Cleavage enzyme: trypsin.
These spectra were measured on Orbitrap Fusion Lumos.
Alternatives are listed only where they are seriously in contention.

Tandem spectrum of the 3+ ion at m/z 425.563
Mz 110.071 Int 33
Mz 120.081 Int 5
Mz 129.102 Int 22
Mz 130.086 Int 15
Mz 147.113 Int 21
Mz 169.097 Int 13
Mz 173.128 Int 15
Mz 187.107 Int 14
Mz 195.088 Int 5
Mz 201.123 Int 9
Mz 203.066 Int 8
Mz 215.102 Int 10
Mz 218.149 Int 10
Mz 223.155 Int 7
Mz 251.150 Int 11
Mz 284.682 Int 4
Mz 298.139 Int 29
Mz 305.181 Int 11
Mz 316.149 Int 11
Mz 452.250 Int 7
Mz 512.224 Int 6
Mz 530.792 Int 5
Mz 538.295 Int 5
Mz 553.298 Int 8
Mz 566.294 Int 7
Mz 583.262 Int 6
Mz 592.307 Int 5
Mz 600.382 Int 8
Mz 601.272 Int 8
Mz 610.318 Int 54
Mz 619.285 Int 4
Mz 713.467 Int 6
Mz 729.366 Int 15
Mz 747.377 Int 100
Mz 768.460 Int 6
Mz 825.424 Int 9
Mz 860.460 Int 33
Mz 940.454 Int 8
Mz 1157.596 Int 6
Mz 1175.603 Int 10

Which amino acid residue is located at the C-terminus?
K, lysine.

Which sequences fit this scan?
  VDSLLHGTFSAK [near certain, 99%]

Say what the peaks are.
147.11: y1 | 218.15: y2 | 305.18: y3 | 452.25: y4 | 553.30: y5 | 610.32: y6 | 747.38: y7 | 860.46: y8 | 530.79: y10^2+ | 1175.60: y11 | 215.10: b2 | 129.10: y1-H2O | 130.09: y1-NH3 | 201.12: y2-NH3 | 592.31: y6-H2O | 729.37: y7-H2O | 1157.60: y11-H2O | 187.11: a2 | 195.09: int HG | 203.07: int DS | 223.16: int LH-CO | 251.15: int LH | 298.14: int DSL-H2O | 316.15: int DSL | 110.07: imm H | 120.08: imm F

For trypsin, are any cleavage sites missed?
No missed sites.